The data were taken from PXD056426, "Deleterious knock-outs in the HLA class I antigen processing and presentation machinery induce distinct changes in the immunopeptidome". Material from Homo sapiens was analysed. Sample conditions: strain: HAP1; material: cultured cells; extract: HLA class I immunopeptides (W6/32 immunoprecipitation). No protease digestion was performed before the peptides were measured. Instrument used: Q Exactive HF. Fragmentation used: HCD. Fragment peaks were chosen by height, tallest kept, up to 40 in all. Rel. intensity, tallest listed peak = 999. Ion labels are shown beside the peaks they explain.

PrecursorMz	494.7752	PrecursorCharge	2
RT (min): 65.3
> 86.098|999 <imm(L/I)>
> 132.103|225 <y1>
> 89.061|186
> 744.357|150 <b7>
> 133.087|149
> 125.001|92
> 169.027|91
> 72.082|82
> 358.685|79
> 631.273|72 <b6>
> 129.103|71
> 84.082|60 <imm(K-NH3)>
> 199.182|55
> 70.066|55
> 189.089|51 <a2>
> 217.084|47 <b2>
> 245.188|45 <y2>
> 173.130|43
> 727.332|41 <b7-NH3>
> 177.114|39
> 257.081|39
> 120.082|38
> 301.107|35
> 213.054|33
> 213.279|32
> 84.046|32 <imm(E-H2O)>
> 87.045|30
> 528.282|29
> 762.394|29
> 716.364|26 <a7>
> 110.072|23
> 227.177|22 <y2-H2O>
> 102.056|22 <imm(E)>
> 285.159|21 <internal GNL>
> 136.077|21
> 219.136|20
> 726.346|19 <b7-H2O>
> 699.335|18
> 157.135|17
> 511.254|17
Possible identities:
#1 SEDKGNLLL | 0.65
#2 TDKDNGILL | 0.35
Another sequence also explains some of the peaks.